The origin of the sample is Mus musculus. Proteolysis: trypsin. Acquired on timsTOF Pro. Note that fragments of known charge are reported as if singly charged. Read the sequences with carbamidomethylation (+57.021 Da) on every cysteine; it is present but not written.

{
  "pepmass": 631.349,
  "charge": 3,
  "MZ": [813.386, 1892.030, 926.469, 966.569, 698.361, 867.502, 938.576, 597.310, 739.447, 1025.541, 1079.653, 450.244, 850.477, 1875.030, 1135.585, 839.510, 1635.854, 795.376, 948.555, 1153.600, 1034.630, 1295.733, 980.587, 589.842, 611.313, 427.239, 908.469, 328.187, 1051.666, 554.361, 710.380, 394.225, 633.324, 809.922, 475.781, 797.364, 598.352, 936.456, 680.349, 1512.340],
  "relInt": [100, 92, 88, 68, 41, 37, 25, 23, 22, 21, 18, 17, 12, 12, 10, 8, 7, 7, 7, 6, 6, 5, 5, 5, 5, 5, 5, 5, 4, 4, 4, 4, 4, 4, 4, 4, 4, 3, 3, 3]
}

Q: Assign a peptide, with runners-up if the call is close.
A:
- KKPSLGQQVLDTFFQR, 99%

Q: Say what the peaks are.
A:
| m/z | ion |
|---|---|
| 328.19 | internal VLD |
| 450.24 | y3 |
| 554.36 | b5 |
| 597.31 | y4 |
| 611.31 | internal PSLGQQ |
| 680.35 | y5-H2O |
| 698.36 | y5 |
| 739.45 | b7 |
| 795.38 | y6-H2O |
| 809.92 | y14-NH3 2+ |
| 813.39 | y6 |
| 839.51 | a8 |
| 850.48 | b8-NH3 |
| 867.50 | b8 |
| 908.47 | y7-H2O |
| 926.47 | y7 |
| 938.58 | a9 |
| 948.56 | b9-H2O |
| 966.57 | b9 |
| 1025.54 | y8 |
| 1079.65 | b10 |
| 1135.59 | y9-H2O |
| 1153.60 | y9 |
| 1295.73 | b12 |
| 1635.85 | y14 |
| 1892.03 | prec |

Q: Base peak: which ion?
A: m/z 813.386, ion y6, the last 6 residues (DTFFQR), charge 1+.

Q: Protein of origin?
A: Adenine DNA glycosylase (Mutyh, Q99P21), residues 488 to 503.

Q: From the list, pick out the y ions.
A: y3, y4, y5, y6, y7, y8, y9 and y14.